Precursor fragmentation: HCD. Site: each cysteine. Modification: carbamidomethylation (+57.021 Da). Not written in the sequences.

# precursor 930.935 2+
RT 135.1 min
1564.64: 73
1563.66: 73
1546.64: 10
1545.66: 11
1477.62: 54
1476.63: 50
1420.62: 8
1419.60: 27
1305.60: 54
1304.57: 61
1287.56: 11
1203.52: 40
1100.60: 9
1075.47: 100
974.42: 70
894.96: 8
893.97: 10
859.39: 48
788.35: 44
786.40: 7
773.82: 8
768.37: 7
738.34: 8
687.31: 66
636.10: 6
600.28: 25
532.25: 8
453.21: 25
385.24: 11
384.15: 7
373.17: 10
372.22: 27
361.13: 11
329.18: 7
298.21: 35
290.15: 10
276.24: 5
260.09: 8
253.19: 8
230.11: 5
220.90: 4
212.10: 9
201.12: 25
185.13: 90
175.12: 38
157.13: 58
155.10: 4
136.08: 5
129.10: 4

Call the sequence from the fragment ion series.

The precursor is at m/z 930.935, its charge is 2+, and its neutral mass is 1859.855 Da.

y series read C-terminus first; origin at water plus a proton (19.018):
y1 175.12: +156.10 = R
y2 290.15: +115.03 = D
y3 453.21: +163.06 = Y
y4 600.28: +147.07 = F
y5 687.31: +87.03 = S
y6 788.35: +101.04 = T
y7 859.39: +71.04 = A
y8 974.42: +115.03 = D
y9 1075.47: +101.05 = T
y10 1203.52: +128.05 = Q
y11 1304.57: +101.05 = T
y12 1419.60: +115.03 = D
y13 1476.63: +57.03 = G
y14 1563.66: +87.03 = S
From the last y ion to the whole peptide (MH+): 297.20 = an open gap

With a proton (1.007) as the starting point, the b ladder from the N-terminus reads:
b2 185.13: +184.12 = possibly A + L/I (order not shown)
b3 298.21: +113.08 = L/I
b4 385.24: +87.03 = S
b? 786.40: +401.16 = an open gap

These singly charged ions give only part of the sequence: <184.12>LSGDTQTDATSFYDR. Mass does not tell L from I, so L stands for either.

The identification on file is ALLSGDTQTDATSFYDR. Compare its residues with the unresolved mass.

The gap of 184.12 is AL, calculated 184.121.
Peptide mass: 1859.854 Da (calculated).

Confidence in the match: 0.99
Annotation:
1075.47	y9
185.13	b2
1563.66	y14
974.42	y8
687.31	y5
1304.57	y11
157.13	a2
1477.62	y13 iso1
1476.63	y13
859.39	y7
788.35	y6
1203.52	y10
175.12	y1
298.21	b3
1419.60	y12
453.21	y3
201.12	internal-LS
600.28	y4
385.24	b4
361.13	internal-SGDT
1545.66	y14-18
1287.56	y11-17
1546.64	y14-17
290.15	y2
373.17	internal-LSGD
212.10	internal-TQ-18
260.09	internal-SGD
773.82	y14-17^2
786.40	b8
230.11	internal-TQ
136.08	imm. Y